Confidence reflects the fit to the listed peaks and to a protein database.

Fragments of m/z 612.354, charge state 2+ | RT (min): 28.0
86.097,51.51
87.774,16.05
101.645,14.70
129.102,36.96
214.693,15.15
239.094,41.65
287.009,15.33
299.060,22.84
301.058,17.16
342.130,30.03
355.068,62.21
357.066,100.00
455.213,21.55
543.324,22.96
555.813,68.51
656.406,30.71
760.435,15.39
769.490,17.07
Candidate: LPDEILGPNKK
Chance of being right: 0.90
Alternatives: none
PTMs: none
Share of listed intensity explained: 47%
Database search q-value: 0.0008
From protein: Fructose-1,6-bisphosphatase (ASPBRDRAFT_126596, A0A1L9UH61)
Residues: 153-163
Protein's organism: Aspergillus brasiliensis
Neutral mass: 1222.693 Da
Residues the ladder does not order: P2-E4, G7-K11
Interpreted peaks: 543.32 y(5); 656.41 y(6); 769.49 y(7); 555.81 y(10)++; 455.21 b(4); 129.10 y(1)-H2O; 342.13 int. PDE; 86.10 imm(L/I)

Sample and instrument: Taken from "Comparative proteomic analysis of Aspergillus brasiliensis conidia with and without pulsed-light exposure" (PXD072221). Sample: Aspergillus brasiliensis CBS 101740. Recorded for this sample: strain: CBS 101740; material: conidia; treatment: pulsed light; dose: 1.24 J/cm2. The proteins were cleaved with trypsin. MS/MS acquired on Q Exactive HF.